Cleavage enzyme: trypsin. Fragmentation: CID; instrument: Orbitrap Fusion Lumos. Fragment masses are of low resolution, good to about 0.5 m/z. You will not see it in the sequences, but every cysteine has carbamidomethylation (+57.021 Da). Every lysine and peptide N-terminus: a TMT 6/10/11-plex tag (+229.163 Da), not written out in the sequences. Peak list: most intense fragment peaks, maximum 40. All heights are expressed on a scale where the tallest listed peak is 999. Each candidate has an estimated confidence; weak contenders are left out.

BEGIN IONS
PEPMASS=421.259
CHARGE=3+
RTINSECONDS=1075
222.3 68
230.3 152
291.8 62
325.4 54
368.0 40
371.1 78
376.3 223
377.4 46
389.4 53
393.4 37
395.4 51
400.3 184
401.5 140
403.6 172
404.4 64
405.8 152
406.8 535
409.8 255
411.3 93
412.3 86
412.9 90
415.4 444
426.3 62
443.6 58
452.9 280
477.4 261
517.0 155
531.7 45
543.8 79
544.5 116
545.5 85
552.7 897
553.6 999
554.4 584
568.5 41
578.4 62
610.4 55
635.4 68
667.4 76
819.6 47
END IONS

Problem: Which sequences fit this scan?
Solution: {"GRPSGTTK": "98%"}

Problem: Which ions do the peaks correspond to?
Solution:
- y1+, 376.3
- y2+, 477.4
- y3+, 578.4
- y4+, 635.4
- y6+, 819.6
- b2++, 222.3
- b6++, 393.4
- b2-NH3+, 426.3
- b4-NH3+, 610.4
- b5-NH3+, 667.4
- y1+ 13C, 377.4

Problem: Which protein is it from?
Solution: UPF0461 protein C5orf24 (C5orf24, Q7Z6I8), residues 91 to 98.

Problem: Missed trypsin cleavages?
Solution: Zero missed sites.

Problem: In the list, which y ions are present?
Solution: y1, y2, y3, y4 and y6.